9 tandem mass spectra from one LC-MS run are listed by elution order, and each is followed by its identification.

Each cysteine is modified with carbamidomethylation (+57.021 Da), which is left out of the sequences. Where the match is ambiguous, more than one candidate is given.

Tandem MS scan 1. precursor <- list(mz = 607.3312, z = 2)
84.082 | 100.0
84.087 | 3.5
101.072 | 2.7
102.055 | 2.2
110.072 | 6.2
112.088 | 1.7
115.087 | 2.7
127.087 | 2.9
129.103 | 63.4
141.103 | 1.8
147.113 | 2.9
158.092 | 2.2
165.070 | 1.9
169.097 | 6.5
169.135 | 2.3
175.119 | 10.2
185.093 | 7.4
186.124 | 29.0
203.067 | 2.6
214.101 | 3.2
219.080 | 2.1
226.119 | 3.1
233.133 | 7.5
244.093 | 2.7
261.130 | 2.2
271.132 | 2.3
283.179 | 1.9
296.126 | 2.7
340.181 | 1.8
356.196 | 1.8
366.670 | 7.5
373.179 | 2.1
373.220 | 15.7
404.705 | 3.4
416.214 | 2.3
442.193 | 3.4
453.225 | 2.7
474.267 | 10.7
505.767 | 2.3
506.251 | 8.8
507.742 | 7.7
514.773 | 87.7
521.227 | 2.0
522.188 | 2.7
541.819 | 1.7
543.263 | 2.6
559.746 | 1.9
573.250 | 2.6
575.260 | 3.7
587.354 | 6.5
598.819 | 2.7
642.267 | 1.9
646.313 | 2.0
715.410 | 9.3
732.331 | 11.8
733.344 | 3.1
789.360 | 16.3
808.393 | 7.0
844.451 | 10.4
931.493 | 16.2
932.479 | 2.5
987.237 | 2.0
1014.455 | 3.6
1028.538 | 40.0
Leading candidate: GKPSEQLTPTR
Confidence in the match: 99%
Calculated monoisotopic mass: 1212.6463 Da
Fragment assignments: imm K-NH3 (84.082), imm Q (101.072), imm E (102.055), imm R-NH3 (112.088), y(1)-NH3 (158.092), b(2)-NH3 (169.097), y(1) (175.119), PS internal (185.093), b(2) (186.124), b(3) (283.179), y(3)-NH3 (356.196), y(3) (373.220), PSEQ internal (442.193), y(4) (474.267), y(9)-H2O²⁺ (505.767), y(9)²⁺ (514.773), y(5) (587.354), precursor-NH3²⁺ (598.819), y(6) (715.410), y(7) (844.451), y(8) (931.493), y(9) (1028.538)

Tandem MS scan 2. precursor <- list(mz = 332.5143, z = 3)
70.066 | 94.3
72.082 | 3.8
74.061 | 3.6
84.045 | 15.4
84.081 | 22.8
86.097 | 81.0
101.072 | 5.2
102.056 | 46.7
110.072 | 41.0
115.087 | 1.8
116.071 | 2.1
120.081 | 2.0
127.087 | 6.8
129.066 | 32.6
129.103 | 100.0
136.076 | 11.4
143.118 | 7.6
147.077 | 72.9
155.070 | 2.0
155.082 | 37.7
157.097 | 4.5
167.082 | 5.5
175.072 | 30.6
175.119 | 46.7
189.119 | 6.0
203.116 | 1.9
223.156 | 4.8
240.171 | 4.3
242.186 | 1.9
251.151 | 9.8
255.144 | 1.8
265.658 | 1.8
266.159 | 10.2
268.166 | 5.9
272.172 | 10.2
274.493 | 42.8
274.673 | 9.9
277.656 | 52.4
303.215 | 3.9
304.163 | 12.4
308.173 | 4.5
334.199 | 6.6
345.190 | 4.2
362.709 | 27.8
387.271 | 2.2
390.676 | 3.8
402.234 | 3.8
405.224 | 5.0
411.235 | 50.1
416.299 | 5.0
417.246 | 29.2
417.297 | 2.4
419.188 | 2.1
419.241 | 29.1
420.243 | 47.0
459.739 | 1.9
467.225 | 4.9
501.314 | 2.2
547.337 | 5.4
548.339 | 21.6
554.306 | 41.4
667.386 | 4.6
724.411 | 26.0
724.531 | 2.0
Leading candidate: SSPGIHLER
Confidence in the match: 99%
Calculated monoisotopic mass: 994.5196 Da
Fragment assignments: imm P (70.066), imm E-H2O (84.045), imm L/I (86.097), imm E (102.056), imm H (110.072), PG-CO internal (127.087), a(2) (147.077), PG internal (155.082), b(2) (175.072), y(1) (175.119), IH-CO internal (223.156), IH internal (251.151), PGI internal (268.166), y(7)³⁺ (274.493), y(4)²⁺ (277.656), y(2) (304.163), GIH internal (308.173), y(5)²⁺ (334.199), y(6)²⁺ (362.709), y(7)-H2O²⁺ (402.234), PGIH internal (405.224), y(7)²⁺ (411.235), y(3) (417.246), y(4) (554.306), y(5) (667.386), y(6) (724.411)

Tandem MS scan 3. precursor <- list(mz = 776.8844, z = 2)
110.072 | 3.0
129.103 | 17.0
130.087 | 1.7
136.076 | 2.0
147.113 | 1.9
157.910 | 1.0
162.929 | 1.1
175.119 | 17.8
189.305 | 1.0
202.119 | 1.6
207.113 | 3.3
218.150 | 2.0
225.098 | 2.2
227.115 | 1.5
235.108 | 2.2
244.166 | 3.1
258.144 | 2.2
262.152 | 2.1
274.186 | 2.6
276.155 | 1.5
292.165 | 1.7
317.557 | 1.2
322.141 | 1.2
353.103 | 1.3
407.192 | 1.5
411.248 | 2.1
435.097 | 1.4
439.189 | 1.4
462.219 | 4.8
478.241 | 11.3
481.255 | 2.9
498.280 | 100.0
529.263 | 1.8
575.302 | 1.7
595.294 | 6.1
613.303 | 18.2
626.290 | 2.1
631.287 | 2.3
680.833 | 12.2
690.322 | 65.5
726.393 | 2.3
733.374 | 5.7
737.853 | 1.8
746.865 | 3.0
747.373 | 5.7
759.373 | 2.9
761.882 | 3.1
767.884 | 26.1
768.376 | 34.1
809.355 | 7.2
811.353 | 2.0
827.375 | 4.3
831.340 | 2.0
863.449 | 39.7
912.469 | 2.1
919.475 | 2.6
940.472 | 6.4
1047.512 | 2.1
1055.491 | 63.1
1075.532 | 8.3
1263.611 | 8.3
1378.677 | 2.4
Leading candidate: SFSRPDHLN(+0.98)SHVR
Confidence in the match: 99%
Calculated monoisotopic mass: 1551.7542 Da
Fragment assignments: imm H (110.072), y(1) (175.119), a(2) (207.113), SH internal (225.098), b(2) (235.108), y(2) (274.186), b(3) (322.141), y(3) (411.248), b(8)-NH3²⁺ (462.219), b(4) (478.241), y(4)-NH3 (481.255), y(4) (498.280), y(9)-H2O²⁺ (529.263), b(5) (575.302), y(5)-H2O (595.294), y(5) (613.303), b(11)-H2O²⁺ (631.287), b(12)-H2O²⁺ (680.833), b(6) (690.322), y(6) (726.393), y(12)²⁺ (733.374), precursor-H2O²⁺ (767.884), precursor-NH3²⁺ (768.376), b(7) (827.375), y(7) (863.449), a(8) (912.469), b(8) (940.472), b(9) (1055.491), y(9) (1075.532)

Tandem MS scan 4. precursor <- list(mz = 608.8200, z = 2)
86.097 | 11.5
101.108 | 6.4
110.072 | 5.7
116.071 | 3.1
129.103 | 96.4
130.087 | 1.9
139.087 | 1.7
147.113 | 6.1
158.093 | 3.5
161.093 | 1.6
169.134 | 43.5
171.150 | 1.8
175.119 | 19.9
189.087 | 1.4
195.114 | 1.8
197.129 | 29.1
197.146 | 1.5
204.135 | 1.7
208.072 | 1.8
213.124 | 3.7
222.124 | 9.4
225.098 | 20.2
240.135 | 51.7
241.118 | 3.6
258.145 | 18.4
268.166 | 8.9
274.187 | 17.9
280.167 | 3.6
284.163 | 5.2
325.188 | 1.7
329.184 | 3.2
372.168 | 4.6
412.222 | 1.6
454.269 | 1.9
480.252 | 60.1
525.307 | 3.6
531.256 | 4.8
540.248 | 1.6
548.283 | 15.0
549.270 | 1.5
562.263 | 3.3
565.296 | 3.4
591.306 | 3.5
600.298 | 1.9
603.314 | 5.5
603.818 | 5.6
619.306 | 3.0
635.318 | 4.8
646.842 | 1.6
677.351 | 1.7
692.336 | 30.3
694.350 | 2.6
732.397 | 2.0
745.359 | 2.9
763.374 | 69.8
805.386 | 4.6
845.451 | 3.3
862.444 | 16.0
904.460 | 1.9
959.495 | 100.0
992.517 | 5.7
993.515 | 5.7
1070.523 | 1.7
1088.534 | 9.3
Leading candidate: KEPVAGSPFER
Confidence in the match: 99%
Calculated monoisotopic mass: 1215.6248 Da
Fragment assignments: a(1) (101.108), y(1)-NH3 (158.093), PV-CO internal (169.134), y(1) (175.119), PV internal (197.129), b(2)-H2O (240.135), b(2)-NH3 (241.118), b(2) (258.145), PVA internal (268.166), PVAG internal (325.188), PVAGS internal (412.222), b(4) (454.269), y(9)²⁺ (480.252), b(5) (525.307), y(4)-NH3 (531.256), y(4) (548.283), b(6)-NH3 (565.296), y(5) (635.318), y(6) (692.336), y(7)-H2O (745.359), y(7) (763.374), y(8) (862.444), y(9) (959.495), y(10)-H2O (1070.523), y(10) (1088.534)

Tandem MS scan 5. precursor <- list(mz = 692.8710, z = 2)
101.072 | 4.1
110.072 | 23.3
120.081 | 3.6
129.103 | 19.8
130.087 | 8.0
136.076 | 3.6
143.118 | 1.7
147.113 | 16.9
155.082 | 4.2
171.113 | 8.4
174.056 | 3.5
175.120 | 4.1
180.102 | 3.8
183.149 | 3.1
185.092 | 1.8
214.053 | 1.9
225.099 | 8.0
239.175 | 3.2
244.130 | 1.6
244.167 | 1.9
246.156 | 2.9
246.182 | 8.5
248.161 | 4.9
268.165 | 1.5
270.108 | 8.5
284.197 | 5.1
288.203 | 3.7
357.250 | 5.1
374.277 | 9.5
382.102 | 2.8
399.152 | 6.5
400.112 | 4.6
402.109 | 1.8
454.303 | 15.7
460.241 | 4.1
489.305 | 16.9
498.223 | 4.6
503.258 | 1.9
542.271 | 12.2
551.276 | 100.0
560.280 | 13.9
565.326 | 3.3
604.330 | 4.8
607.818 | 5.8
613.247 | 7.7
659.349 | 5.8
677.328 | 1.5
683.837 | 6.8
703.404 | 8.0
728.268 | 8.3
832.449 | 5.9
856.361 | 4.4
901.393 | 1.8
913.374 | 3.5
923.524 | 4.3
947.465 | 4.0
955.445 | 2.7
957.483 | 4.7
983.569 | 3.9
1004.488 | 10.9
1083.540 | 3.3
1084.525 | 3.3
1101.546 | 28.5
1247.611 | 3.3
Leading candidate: LGLPGDEVDN(+0.98)KVK
Confidence in the match: 99%
Calculated monoisotopic mass: 1383.7246 Da
Fragment assignments: y(1)-H2O (129.103), y(1)-NH3 (130.087), a(2) (143.118), y(1) (147.113), PG internal (155.082), b(2) (171.113), N(+0.98)K internal (244.130), y(2) (246.182), GLP internal (268.165), PGD internal (270.108), b(3) (284.197), y(3)-NH3 (357.250), y(3) (374.277), PGDE internal (399.152), y(4) (489.305), PGDEV internal (498.223), y(10)-H2O²⁺ (542.271), y(10)²⁺ (551.276), y(5) (604.330), y(11)²⁺ (607.818), PGDEVD internal (613.247), y(6) (703.404), y(7) (832.449), y(8) (947.465), y(9) (1004.488), y(10)-H2O (1083.540), y(10)-NH3 (1084.525), y(10) (1101.546)

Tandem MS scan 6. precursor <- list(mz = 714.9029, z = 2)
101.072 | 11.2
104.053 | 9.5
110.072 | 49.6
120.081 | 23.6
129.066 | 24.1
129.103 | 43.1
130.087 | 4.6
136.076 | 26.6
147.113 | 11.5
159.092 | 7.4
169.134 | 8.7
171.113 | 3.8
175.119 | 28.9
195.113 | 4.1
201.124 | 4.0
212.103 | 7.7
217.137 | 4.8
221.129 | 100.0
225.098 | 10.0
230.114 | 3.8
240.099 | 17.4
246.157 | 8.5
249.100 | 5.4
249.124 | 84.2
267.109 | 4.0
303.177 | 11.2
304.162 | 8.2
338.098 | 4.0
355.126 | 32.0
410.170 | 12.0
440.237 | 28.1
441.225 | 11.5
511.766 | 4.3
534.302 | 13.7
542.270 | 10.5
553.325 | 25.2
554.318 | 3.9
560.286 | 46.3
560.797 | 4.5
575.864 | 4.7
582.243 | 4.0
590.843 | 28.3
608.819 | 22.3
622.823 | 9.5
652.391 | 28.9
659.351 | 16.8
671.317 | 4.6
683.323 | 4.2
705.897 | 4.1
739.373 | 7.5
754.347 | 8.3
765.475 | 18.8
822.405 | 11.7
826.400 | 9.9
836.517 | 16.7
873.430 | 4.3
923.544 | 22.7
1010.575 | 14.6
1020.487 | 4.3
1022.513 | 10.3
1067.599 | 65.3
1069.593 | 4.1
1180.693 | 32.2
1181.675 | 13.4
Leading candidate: TFIGSSALVIHQR
Confidence in the match: 99%
Calculated monoisotopic mass: 1427.7885 Da
Fragment assignments: imm Q (101.072), imm H (110.072), imm F (120.081), IG internal (171.113), y(1) (175.119), a(2) (221.129), b(2) (249.124), y(2) (303.177), y(3) (440.237), y(10)²⁺ (534.302), y(4) (553.325), y(11)²⁺ (590.843), y(5) (652.391), precursor-H2O²⁺ (705.897), y(6) (765.475), y(7) (836.517), y(8) (923.544), y(9) (1010.575), y(10) (1067.599), y(11) (1180.693)

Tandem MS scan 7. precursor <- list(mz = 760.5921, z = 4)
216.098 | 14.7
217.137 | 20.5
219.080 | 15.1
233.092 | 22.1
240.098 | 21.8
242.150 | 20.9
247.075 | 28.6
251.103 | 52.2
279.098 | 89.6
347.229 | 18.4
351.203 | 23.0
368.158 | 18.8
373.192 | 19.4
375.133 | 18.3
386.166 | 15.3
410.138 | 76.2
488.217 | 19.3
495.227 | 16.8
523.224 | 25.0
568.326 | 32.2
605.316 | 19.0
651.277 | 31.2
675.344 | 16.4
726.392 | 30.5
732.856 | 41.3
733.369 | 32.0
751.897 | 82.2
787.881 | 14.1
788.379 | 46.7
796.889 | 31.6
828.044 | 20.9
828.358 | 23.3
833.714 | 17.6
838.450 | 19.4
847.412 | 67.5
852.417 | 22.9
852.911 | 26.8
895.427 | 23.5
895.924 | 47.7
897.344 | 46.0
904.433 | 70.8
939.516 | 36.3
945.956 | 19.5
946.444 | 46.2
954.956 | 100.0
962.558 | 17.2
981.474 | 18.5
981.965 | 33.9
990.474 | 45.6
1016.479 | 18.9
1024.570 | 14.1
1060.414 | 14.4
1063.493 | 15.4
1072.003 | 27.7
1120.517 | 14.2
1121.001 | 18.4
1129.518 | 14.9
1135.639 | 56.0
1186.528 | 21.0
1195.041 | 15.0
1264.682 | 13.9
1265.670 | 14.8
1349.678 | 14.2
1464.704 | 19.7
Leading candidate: YDMLQMDYATNTQDEEETKKEESLK
Confidence in the match: 99%
Calculated monoisotopic mass: 3038.3373 Da
Fragment assignments: TN internal (216.098), DM-CO internal (219.080), LQ internal (242.150), DM internal (247.075), a(2) (251.103), b(2) (279.098), y(3) (347.229), MLQ internal (373.192), QMD internal (375.133), b(3) (410.138), DMLQ internal (488.217), a(4) (495.227), b(4) (523.224), y(5) (605.316), b(5) (651.277), y(11)²⁺ (675.344), y(12)²⁺ (732.856), y(13)-H2O²⁺ (787.881), y(13)-NH3²⁺ (788.379), y(13)²⁺ (796.889), y(14)²⁺ (847.412), y(15)-H2O²⁺ (895.427), y(15)-NH3²⁺ (895.924), b(7) (897.344), y(15)²⁺ (904.433), y(16)-H2O²⁺ (945.956), y(16)-NH3²⁺ (946.444), y(16)²⁺ (954.956), y(8) (962.558), y(17)-H2O²⁺ (981.474), y(17)-NH3²⁺ (981.965), y(17)²⁺ (990.474), b(8) (1060.414), y(18)-NH3²⁺ (1063.493), y(18)²⁺ (1072.003), y(19)-H2O²⁺ (1120.517), y(19)-NH3²⁺ (1121.001), y(19)²⁺ (1129.518), y(20)-NH3²⁺ (1186.528), y(20)²⁺ (1195.041), y(11) (1349.678), y(12) (1464.704)

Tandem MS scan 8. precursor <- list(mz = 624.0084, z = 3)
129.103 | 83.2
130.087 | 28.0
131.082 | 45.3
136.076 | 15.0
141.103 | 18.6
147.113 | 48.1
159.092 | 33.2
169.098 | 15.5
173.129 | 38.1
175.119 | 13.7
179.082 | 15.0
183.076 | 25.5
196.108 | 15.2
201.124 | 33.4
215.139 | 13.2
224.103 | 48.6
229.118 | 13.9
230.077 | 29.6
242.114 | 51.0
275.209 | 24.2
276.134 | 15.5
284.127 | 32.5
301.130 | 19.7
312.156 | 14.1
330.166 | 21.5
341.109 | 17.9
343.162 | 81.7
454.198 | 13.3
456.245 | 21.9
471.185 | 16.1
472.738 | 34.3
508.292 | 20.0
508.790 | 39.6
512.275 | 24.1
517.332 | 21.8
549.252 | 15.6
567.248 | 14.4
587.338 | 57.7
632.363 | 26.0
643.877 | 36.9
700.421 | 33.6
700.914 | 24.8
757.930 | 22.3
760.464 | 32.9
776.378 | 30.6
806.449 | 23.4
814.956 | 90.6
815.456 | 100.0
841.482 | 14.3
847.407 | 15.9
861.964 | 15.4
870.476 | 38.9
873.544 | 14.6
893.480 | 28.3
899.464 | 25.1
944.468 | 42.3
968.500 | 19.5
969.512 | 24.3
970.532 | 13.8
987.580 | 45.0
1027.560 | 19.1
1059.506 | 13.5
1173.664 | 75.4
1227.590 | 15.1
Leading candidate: (+42.01)-AQNDLIWNIKDELKK
Confidence in the match: 99%
Calculated monoisotopic mass: 1868.9996 Da
Fragment assignments: y(1)-H2O (129.103), y(1)-NH3 (130.087), y(1) (147.113), imm W (159.092), DL-CO internal (201.124), b(2)-H2O (224.103), DL internal (229.118), ND internal (230.077), b(2) (242.114), y(2) (275.209), WN internal (301.130), NDL internal (343.162), NDLI internal (456.245), b(4) (471.185), y(4) (517.332), b(5)-NH3 (567.248), y(9)²⁺ (587.338), y(5) (632.363), y(10)²⁺ (643.877), y(11)²⁺ (700.421), y(12)²⁺ (757.930), y(6) (760.464), y(13)-NH3²⁺ (806.449), y(13)²⁺ (814.956), y(13)²⁺ iso1 (815.456), y(14)-NH3²⁺ (870.476), y(7) (873.544), y(8) (987.580), y(9) (1173.664)

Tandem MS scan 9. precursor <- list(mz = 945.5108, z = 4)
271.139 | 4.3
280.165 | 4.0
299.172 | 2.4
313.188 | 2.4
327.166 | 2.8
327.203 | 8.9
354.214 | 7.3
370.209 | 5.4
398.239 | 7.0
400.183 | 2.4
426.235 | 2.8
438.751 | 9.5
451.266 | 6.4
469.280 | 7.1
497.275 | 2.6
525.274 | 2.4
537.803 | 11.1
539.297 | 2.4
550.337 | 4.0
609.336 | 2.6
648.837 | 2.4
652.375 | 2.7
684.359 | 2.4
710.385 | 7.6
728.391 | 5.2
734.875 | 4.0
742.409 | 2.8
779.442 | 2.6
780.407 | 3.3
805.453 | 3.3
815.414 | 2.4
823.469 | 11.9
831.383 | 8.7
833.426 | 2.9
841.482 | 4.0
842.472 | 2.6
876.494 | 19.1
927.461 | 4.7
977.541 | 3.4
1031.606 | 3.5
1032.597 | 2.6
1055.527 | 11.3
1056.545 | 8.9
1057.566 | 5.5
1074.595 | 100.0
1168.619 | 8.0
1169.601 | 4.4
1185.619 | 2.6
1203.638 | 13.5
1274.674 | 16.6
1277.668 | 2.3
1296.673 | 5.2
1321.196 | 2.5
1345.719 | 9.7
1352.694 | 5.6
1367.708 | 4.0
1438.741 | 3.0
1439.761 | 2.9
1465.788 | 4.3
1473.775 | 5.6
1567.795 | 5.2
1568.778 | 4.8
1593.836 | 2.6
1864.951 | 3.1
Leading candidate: VVQAASATLPTVPQKPSQNFQIQAAEPTPTQVYIR
Confidence in the match: 90%
Calculated monoisotopic mass: 3778.0054 Da
Fragment assignments: QAA internal (271.139), VQA internal (299.172), KPS internal (313.188), PTQ internal (327.166), b(3) (327.203), PQK internal (354.214), QIQ internal (370.209), b(4) (398.239), QAAE internal (400.183), TVPQ internal (426.235), y(7)²⁺ (438.751), y(3) (451.266), b(5) (469.280), y(9)²⁺ (537.803), y(4) (550.337), b(7)-H2O (609.336), b(8)-H2O (710.385), b(8) (728.391), y(6) (779.442), b(9)-H2O (823.469), b(9) (841.482), y(7) (876.494), y(8) (977.541), y(9)-NH3 (1057.566), y(9) (1074.595), y(10)-H2O (1185.619), y(10) (1203.638), y(11) (1274.674), y(23)²⁺ (1321.196), y(12) (1345.719), y(13) (1473.775)

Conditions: The sample derives from Homo sapiens. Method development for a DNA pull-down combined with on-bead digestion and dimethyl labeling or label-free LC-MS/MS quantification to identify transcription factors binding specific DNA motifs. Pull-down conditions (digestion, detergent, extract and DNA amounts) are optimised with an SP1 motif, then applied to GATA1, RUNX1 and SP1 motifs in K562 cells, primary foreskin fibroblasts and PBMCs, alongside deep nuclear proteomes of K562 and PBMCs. Experimental condition: treatment: SP1 motif DNA; method: label-free. The sample was digested using trypsin. Fragment ions were generated by HCD.